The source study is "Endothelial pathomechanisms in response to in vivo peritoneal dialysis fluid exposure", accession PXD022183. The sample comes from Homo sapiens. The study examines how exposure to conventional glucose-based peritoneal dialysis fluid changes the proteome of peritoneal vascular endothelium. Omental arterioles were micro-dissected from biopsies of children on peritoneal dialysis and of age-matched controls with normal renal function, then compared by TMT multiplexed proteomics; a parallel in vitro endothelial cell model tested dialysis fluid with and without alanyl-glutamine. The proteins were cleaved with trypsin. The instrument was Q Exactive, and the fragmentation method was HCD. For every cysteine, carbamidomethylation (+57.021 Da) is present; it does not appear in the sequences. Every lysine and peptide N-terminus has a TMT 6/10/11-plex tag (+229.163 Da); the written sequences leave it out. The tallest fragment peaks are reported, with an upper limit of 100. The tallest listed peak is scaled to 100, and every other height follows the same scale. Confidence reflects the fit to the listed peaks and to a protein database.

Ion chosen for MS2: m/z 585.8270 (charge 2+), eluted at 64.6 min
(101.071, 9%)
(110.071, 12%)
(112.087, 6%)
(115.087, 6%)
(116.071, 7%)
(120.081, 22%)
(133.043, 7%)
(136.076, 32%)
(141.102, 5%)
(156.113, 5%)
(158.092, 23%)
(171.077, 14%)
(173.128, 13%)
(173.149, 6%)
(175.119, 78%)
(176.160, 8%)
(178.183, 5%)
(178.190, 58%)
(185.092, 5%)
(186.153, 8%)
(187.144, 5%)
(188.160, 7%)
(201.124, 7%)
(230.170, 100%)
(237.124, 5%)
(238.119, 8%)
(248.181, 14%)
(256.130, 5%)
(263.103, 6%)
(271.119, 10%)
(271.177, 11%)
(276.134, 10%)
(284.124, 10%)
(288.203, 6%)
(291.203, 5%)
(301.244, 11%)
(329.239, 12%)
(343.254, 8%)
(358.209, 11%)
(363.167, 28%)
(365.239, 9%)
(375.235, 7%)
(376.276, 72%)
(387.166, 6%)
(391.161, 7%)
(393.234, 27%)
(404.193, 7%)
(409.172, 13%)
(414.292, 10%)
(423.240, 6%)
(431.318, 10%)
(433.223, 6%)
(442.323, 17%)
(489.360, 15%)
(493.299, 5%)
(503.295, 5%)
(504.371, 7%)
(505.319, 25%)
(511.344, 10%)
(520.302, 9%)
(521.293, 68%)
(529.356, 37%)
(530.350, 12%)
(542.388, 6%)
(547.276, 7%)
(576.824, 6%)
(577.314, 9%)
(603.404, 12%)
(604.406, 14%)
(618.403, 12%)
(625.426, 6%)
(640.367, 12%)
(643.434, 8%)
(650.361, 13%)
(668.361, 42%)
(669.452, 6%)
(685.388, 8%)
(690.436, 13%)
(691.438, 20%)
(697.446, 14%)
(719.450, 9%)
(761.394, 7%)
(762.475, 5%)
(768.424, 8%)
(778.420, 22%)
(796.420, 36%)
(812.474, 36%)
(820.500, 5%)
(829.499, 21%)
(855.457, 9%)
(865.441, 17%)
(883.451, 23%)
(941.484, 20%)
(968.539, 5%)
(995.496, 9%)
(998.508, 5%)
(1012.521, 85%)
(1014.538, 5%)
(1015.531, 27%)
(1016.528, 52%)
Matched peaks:
175.119  y1 +R
288.203  y2 +L
375.235  y3 +S
503.295  y4 +Q
650.361  y5 +F
778.420  y6 +Q
393.234  b1 +Y
521.293  b2 +Q
668.361  b3 +F
796.420  b4 +Q
883.451  b5 +S
158.092  y1-NH3
271.177  y2-NH3
358.209  y3-NH3
761.394  y6-NH3
865.441  b5-H2O
365.239  a1
493.299  a2
640.367  a3
768.424  a4
855.457  a5
576.824  precursor-H2O 2+
577.314  precursor-NH3 2+
363.167  internal FQS
404.193  internal QFQ
101.071  Q immonium
112.087  R-NH3 immonium
120.081  F immonium
136.076  Y immonium
230.170  whole tag
Proposed peptide: YQFQSLR [almost certain]
Modified residues: only the fixed ones
Elemental formula: C51[13C]4H84N13[15N]O14
Calculated monoisotopic mass: 1169.6396 Da
Error: -0.1 ppm
Intensity explained: 41%
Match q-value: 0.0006
Source protein: Acyl-coenzyme A synthetase ACSM5, mitochondrial (ACSM5, Q6NUN0)
Stretches of unproven order: none